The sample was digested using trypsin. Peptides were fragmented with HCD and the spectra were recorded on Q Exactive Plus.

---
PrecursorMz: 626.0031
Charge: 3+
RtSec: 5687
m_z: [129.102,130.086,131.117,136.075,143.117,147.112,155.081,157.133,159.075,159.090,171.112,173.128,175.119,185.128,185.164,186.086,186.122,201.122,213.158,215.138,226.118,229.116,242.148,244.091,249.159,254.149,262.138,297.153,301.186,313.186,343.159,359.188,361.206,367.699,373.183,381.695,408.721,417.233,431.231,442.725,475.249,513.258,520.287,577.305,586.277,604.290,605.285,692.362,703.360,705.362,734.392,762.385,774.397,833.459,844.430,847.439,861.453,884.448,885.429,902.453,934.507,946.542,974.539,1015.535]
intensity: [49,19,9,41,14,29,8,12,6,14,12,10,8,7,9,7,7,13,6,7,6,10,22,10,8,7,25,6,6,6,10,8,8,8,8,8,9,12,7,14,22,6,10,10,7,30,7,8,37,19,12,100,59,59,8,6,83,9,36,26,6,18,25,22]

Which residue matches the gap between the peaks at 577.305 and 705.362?
For a gap of 128.057, the match is glutamine (Q), with residue mass 128.059.

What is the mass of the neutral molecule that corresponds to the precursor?
1874.987 Da, i.e. (m/z − 1.00728) × 3.

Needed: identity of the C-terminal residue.
Lysine, i.e. K.

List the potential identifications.
SRYLGQGVLQAVENVN[Deamidated]K
How sure: very high

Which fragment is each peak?
- b7, 762.385
- b8, 861.453
- y7, 774.397
- a8, 833.459
- y1-H2O, 129.102
- imm(Y), 136.075
- y6, 703.360
- y8-NH3, 885.429
- y5, 604.290
- y1, 147.112
- y8, 902.453
- b9, 974.539
- y2, 262.138
- int LQ, 242.148
- y4, 475.249
- y9, 1015.535
- y1-NH3, 130.086
- b6, 705.362
- a9, 946.542
- y8-H2O++, 442.725
- int LG-CO, 143.117
- int VE-CO, 201.122
- a7, 734.392
- int LG, 171.112
- b4, 520.287
- int VEN, 343.159
- b5, 577.305
- int EN, 244.091
- int VE, 229.116
- int VL-CO, 185.164
- y8-H2O, 884.448
- b7++, 381.695
- y3, 361.206
- b13-H2O++, 692.362
- b8-NH3, 844.430
- b7-NH3++, 373.183
- y5-H2O, 586.277
- int GQ, 186.086
- b8++, 431.231
- int VL, 213.158
- int LQA, 313.186

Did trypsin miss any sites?
1, on the C-terminal side of R2.

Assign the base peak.
m/z 762.385 is due to b7, that is, the first 7 residues (SRYLGQG), charge 1+.